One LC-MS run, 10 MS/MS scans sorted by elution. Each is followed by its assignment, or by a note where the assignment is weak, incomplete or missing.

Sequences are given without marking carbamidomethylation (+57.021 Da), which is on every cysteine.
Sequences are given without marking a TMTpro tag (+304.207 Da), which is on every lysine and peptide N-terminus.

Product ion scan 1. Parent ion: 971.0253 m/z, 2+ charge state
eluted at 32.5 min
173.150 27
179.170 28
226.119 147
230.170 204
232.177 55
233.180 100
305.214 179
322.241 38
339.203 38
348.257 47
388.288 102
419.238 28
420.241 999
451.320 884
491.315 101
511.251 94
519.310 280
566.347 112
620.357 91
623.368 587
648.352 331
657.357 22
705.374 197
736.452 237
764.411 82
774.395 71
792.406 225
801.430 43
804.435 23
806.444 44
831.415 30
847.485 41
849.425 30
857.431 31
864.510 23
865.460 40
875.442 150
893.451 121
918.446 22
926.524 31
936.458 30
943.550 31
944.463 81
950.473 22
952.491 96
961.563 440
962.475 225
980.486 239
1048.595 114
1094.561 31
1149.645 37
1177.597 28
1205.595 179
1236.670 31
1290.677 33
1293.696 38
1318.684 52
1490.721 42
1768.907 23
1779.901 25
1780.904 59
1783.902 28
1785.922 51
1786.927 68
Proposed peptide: DVEGSTSPQIGDK [99%]
Labelled peaks: 420.241 (b1) | 451.320 (y1) | 623.368 (y3) | 961.563 (y6) | 648.352 (b3) | 519.310 (b2) | 980.486 (b7) | 736.452 (y4) | 792.406 (b5) | 962.475 (b7-H2O) | 705.374 (b4) | 1205.595 (b9) | 305.214 (cleaved tag) | 875.442 (b6-H2O) | 226.119 (int PQ) | 893.451 (b6) | 1048.595 (y7) | 566.347 (y2) | 491.315 (a2) | 952.491 (a7) | 511.251 (int PQIGD) | 620.357 (a3) | 764.411 (a5) | 774.395 (b5-H2O) | 1318.684 (b10) | 1490.721 (b12) | 847.485 (y5-NH3) | 865.460 (a6) | 339.203 (int PQI) | 1293.696 (y10) | 1149.645 (y8) | 1236.670 (y9) | 943.550 (y6-H2O) | 1177.597 (a9) | 864.510 (y5)

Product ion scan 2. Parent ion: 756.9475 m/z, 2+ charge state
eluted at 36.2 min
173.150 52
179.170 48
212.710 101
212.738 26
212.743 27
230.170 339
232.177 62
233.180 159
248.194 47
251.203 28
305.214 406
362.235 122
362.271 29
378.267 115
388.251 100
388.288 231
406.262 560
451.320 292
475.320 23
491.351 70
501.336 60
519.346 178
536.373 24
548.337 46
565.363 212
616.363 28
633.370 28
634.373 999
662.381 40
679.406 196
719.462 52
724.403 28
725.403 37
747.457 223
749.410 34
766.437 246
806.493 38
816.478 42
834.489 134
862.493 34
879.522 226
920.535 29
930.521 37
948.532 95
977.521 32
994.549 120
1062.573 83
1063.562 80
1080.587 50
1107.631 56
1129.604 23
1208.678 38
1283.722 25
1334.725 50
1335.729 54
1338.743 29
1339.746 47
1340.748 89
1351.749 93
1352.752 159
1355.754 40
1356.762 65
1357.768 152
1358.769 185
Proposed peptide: TIDLSNNK [99%]
Labelled peaks: 634.373 (b3) | 406.262 (b1) | 305.214 (cleaved tag) | 451.320 (y1) | 766.437 (y4) | 879.522 (y5) | 747.457 (b4) | 565.363 (y2) | 679.406 (y3) | 519.346 (b2) | 834.489 (b5) | 994.549 (y6) | 378.267 (a1) | 948.532 (b6) | 1062.573 (b7) | 491.351 (a2) | 501.336 (b2-H2O) | 1107.631 (y7) | 719.462 (a4) | 548.337 (y2-NH3) | 816.478 (b5-H2O) | 662.381 (y3-NH3) | 806.493 (a5) | 930.521 (b6-H2O) | 862.493 (y5-NH3) | 749.410 (y4-NH3) | 977.521 (y6-NH3) | 920.535 (a6) | 616.363 (b3-H2O)

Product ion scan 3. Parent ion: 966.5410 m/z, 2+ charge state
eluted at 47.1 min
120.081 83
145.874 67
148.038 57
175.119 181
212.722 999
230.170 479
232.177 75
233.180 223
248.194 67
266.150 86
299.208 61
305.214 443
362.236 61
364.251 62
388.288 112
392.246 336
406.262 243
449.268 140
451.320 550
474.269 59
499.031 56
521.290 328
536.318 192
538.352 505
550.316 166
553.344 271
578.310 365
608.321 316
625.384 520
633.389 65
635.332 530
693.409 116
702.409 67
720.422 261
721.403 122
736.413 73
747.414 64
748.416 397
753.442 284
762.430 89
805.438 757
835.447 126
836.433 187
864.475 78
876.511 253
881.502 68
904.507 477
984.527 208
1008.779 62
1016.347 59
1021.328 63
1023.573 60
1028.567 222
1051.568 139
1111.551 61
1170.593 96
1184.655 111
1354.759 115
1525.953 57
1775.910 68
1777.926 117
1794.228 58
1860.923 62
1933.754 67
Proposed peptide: SGEGLGVFQQSSK [99%]
Labelled peaks: 805.438 (b6) | 451.320 (y1) | 635.332 (b4) | 625.384 (y3) | 538.352 (y2) | 904.507 (b7) | 305.214 (cleaved tag) | 748.416 (b5) | 578.310 (b3) | 392.246 (b1) | 753.442 (y4) | 720.422 (a5) | 876.511 (a7) | 1028.567 (y6) | 550.316 (a3) | 449.268 (b2) | 1051.568 (b8) | 1354.759 (y10) | 1184.655 (y8) | 120.081 (imm F) | 864.475 (y5-NH3) | 736.413 (y4-NH3) | 881.502 (y5) | 364.251 (a1) | 1023.573 (a8)
Likely co-fragmented peptide: TLNEADCATVPPAIR (2+), giving 175.119 (y1) | 553.344 (y5) | 633.389 (b3) | 762.430 (b4) | 984.527 (y9) | 1170.593 (y11)

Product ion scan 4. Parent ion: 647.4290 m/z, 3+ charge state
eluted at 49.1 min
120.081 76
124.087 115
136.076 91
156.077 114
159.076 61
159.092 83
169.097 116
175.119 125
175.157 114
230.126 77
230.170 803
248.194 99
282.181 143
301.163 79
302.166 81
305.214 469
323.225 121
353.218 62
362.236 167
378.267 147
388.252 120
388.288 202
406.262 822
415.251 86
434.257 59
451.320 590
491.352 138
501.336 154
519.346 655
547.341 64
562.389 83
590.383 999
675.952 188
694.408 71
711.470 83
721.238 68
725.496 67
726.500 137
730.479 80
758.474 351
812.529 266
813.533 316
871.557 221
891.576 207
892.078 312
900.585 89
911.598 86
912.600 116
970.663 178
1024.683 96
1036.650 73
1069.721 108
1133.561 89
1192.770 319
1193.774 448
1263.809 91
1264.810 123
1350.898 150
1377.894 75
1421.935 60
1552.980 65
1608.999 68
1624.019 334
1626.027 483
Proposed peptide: TIAPALVSKK [99%]
Labelled peaks: 590.383 (b3) | 406.262 (b1) | 519.346 (b2) | 451.320 (y1) | 305.214 (cleaved tag) | 758.474 (b5) | 871.557 (b6) | 675.952 (y7(2+)) | 970.663 (y3) | 501.336 (b2-H2O) | 1350.898 (y7) | 378.267 (a1) | 282.181 (int IAP) | 491.352 (a2) | 1069.721 (y4) | 900.585 (int PALVSK) | 711.470 (y8(2+)) | 562.389 (a3) | 730.479 (a5) | 353.218 (int IAPA) | 1421.935 (y8)

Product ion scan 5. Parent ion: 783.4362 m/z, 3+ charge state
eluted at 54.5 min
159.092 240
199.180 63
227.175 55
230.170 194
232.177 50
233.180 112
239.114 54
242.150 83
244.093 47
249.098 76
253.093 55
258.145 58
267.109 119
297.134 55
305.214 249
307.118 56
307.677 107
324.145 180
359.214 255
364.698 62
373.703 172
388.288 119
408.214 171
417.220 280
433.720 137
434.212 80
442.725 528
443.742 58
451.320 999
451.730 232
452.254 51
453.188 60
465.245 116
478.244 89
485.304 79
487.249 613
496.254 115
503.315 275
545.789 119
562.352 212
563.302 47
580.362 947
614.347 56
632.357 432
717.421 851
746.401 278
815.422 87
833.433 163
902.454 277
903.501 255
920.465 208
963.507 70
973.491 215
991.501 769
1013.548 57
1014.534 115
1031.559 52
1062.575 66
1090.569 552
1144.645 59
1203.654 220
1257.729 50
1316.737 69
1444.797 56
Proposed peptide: NQQASAQGPQIPGSTQK [75%]
Labelled peaks: 451.320 (y1) | 746.401 (b4) | 903.501 (y6-H2O) | 305.214 (cleaved tag) | 562.352 (y2-NH3) | 833.433 (b5) | 1014.534 (b7-H2O) | 815.422 (b5-H2O) | 1316.737 (y10) | 1144.645 (y8-H2O) | 1444.797 (y11) | 452.254 (y6-H2O(2+))

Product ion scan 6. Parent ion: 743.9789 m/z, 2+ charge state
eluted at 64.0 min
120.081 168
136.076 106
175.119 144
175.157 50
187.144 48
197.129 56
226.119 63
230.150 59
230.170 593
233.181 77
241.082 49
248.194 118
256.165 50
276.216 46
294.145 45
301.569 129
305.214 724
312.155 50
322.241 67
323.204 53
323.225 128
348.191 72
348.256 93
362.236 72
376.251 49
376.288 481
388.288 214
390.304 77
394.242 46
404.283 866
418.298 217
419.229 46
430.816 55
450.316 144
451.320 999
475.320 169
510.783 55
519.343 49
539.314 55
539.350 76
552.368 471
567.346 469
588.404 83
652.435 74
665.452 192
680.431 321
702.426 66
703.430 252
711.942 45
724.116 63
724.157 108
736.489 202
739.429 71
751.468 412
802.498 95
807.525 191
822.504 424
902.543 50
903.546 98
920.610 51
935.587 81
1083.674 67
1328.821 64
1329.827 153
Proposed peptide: VYLAAITK [99%]
Labelled peaks: 451.320 (y1) | 404.283 (b1) | 305.214 (cleaved tag) | 376.288 (a1) | 552.368 (y2) | 567.346 (b2) | 822.504 (b5) | 751.468 (b4) | 680.431 (b3) | 736.489 (y4) | 665.452 (y3) | 807.525 (y5) | 136.076 (imm Y) | 935.587 (b6) | 539.350 (a2) | 652.435 (a3) | 348.191 (int YLA) | 1083.674 (y7) | 920.610 (y6) | 256.165 (int LAA) | 419.229 (int YLAA)

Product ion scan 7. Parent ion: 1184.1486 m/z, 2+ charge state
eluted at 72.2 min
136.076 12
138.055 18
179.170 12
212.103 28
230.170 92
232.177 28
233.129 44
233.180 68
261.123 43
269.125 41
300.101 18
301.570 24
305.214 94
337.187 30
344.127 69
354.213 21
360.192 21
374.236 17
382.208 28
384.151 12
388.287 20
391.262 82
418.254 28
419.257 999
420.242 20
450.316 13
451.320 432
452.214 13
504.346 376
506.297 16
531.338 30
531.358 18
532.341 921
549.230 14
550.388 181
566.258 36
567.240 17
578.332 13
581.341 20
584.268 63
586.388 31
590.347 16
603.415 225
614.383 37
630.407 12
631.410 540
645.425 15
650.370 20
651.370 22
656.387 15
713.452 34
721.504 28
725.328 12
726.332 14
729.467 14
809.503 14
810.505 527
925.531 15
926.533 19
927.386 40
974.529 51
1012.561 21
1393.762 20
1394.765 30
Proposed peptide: NLVPMDPNGLSDPYVK [99%]
Labelled peaks: 419.257 (b1) | 532.341 (b2) | 631.410 (b3) | 810.505 (y4) | 451.320 (y1) | 504.346 (a2) | 603.415 (a3) | 550.388 (y2) | 305.214 (cleaved tag) | 391.262 (a1) | 344.127 (int PMD) | 584.268 (int PNGLSD) | 974.529 (b6) | 233.129 (int PY-CO) | 261.123 (int PY) | 269.125 (int PNG) | 614.383 (b3-NH3) | 713.452 (y3) | 1394.765 (y10+i) | 212.103 (int PN) | 382.208 (int PNGL) | 360.192 (int PYV) | 1012.561 (y6) | 1393.762 (y10) | 925.531 (y5) | 384.151 (int DPNG) | 136.076 (imm Y)

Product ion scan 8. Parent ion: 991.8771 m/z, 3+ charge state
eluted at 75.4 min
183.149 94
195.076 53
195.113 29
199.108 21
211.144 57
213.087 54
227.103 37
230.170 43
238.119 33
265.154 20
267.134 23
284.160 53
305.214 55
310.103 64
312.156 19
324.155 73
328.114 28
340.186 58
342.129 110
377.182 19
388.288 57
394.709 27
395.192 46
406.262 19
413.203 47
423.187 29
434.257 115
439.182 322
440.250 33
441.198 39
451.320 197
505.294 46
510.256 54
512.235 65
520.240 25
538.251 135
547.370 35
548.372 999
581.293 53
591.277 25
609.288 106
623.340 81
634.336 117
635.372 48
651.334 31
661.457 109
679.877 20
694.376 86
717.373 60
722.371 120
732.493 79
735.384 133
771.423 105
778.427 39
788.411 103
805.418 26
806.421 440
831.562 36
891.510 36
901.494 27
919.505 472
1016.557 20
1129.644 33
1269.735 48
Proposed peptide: EAETALPIEM[Oxidation]DLAPPEDVALPK [90%]
Labelled peaks: 548.372 (y2) | 919.505 (b6) | 806.421 (b5) | 439.182 (int PPED) | 451.320 (y1) | 538.251 (int PPEDV) | 735.384 (b4) | 634.336 (b3) | 434.257 (b1) | 342.129 (int PED) | 661.457 (y3) | 609.288 (int PPEDVA) | 788.411 (b5-H2O) | 183.149 (int LP-CO) | 732.493 (y4) | 324.155 (int PPE) | 512.235 (int PEDVA) | 717.373 (b4-H2O) | 340.186 (int PIE) | 211.144 (int LP) | 305.214 (cleaved tag) | 1269.735 (y9) | 635.372 (y9(2+)) | 505.294 (b2) | 395.192 (int APPE) | 778.427 (a5) | 441.198 (int PEDV) | 227.103 (int PE) | 831.562 (y5) | 891.510 (a6) | 1129.644 (b8) | 195.113 (int PP) | 901.494 (b6-H2O) | 199.108 (int PE-CO) | 1016.557 (b7) | 406.262 (a1)

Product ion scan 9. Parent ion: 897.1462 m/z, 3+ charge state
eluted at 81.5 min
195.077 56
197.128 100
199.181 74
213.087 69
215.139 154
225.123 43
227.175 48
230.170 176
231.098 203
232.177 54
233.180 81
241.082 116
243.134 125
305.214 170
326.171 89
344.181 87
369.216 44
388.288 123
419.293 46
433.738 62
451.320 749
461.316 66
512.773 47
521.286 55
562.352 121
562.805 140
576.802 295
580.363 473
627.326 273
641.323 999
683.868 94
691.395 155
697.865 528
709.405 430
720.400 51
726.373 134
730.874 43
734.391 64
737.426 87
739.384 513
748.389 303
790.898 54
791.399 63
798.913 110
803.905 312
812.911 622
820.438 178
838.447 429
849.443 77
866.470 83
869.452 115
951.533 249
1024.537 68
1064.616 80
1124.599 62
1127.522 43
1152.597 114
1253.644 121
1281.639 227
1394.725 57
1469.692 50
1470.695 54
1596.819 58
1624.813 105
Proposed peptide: RFEETGQELTELLEEEK picked at isotope +1 [90%]
Labelled peaks: 641.323 (b8(2+)) | 451.320 (y1) | 812.911 (b11(2+)) | 697.865 (b9(2+)) | 739.384 (b10-H2O(2+)) | 580.363 (y2) | 709.405 (y3) | 838.447 (y4) | 803.905 (b11-H2O(2+)) | 748.389 (b10(2+)) | 576.802 (b7(2+)) | 951.533 (y5) | 1281.639 (b8) | 231.098 (int ET) | 820.438 (y4-H2O) | 305.214 (cleaved tag) | 691.395 (y3-H2O) | 215.139 (int LT) | 243.134 (int EL) | 562.352 (y2-H2O) | 1253.644 (a8) | 869.452 (b12(2+)) | 1152.597 (b7) | 1624.813 (b11) | 197.128 (int LT-H2O) | 326.171 (int ELT-H2O) | 344.181 (int ELT) | 737.426 (b3) | 866.470 (b4) | 1064.616 (y6) | 849.443 (b4-NH3) | 199.181 (int LL-CO) | 213.087 (int ET-H2O) | 1024.537 (b6) | 461.316 (b1) | 433.738 (b4(2+)) | 1124.599 (a7) | 1596.819 (a11) | 1394.725 (b9) | 720.400 (b3-NH3) | 227.175 (int LL) | 512.773 (b6(2+)) | 369.216 (b3(2+)) | 225.123 (int EL-H2O)

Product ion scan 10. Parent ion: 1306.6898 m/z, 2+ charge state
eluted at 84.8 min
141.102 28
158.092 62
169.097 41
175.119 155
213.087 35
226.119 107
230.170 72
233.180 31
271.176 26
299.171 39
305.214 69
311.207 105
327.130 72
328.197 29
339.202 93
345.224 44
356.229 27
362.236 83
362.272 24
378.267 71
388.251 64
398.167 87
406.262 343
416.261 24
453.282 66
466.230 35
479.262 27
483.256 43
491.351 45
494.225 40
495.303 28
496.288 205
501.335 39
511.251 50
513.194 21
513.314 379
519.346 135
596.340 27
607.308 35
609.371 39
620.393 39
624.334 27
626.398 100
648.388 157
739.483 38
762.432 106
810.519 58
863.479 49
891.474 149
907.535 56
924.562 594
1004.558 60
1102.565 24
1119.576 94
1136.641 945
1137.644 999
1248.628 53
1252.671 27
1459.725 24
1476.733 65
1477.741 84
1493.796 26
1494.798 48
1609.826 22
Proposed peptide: TLENELDELDPDNALLPAGLR [99%]
Labelled peaks: 1137.644 (y11+i) | 1136.641 (y11) | 924.562 (y9) | 513.314 (y5) | 406.262 (b1) | 496.288 (y5-NH3) | 648.388 (b3) | 175.119 (y1) | 891.474 (b5) | 519.346 (b2) | 226.119 (int PAG) | 762.432 (b4) | 626.398 (y6) | 1119.576 (b7) | 339.202 (int LPAG) | 398.167 (int PDNA) | 1477.741 (b10+i) | 327.130 (int PDN) | 378.267 (a1) | 305.214 (cleaved tag) | 1476.733 (b10) | 158.092 (y1-NH3) | 1004.558 (b6) | 810.519 (y8) | 907.535 (y9-NH3) | 1248.628 (b8) | 511.251 (int PDNAL) | 863.479 (a5) | 491.351 (a2) | 345.224 (y3) | 169.097 (int PA) | 501.335 (b2-H2O) | 299.171 (int NAL) | 609.371 (y6-NH3) | 620.393 (a3) | 739.483 (y7) | 213.087 (int DP) | 328.197 (y3-NH3) | 141.102 (int PA-CO) | 624.334 (int PDNALL) | 271.176 (y2-NH3) | 1493.796 (y14) | 1459.725 (b10-NH3) | 1102.565 (b7-NH3) | 416.261 (y4)

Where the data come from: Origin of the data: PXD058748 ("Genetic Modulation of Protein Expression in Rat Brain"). Sample species: Rattus norvegicus. Recorded for this sample: material: whole brain. The peptides come from proteins digested with trypsin. Precursors were fragmented using HCD; instrument: Orbitrap Fusion.